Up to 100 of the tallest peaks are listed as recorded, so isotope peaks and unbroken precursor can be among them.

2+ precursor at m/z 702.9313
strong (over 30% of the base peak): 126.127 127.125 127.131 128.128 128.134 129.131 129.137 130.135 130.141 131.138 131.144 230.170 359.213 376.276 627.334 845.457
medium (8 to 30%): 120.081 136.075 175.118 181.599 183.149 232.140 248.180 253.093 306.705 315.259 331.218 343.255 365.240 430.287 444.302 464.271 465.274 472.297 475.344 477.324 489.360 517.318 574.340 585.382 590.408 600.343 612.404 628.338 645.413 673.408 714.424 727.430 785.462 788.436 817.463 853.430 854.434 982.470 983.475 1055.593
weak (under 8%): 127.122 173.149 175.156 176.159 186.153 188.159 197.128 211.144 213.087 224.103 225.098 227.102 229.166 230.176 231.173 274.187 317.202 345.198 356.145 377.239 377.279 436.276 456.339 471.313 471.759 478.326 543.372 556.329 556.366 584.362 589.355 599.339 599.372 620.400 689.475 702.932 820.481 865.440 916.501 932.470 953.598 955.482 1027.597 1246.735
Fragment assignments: {"126.127": "tag reporter", "127.122": "tag reporter", "127.125": "tag reporter", "127.131": "tag reporter", "128.128": "tag reporter", "128.134": "tag reporter", "129.131": "tag reporter", "129.137": "tag reporter", "130.135": "tag reporter", "130.141": "tag reporter", "131.138": "tag reporter", "131.144": "tag reporter", "230.170": "whole tag", "231.173": "whole tag isotope", "331.218": "a1", "359.213": "b1", "376.276": "y1", "377.279": "y1 isotope", "444.302": "a2", "472.297": "b2", "489.360": "y2", "585.382": "b3", "620.400": "y3", "702.932": "parent(2+)", "714.424": "b4", "785.462": "b5", "820.481": "y5", "916.501": "b6"}
Proposed sequence: [+229.1629]-EIIEAMLK[+229.1629]
Confidence in the match: near certain, 99%
Theoretical neutral mass: 1403.8464 Da
Precursor error: +1.2 ppm
Share of listed intensity explained: 55%
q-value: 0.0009
Source protein: Lysosome membrane protein 2 (Scarb2, P27615)
Position in protein: 154-161
Organism: Rattus norvegicus
Precursor neutral mass: 1403.848 Da
Order not fixed by the main ion series: none

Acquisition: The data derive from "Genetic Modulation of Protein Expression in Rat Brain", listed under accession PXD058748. Organism(s): Rattus norvegicus. Recorded for this sample: material: whole brain. Proteolysis: trypsin. The measurements used Orbitrap Fusion as the mass spectrometer and HCD for fragmentation.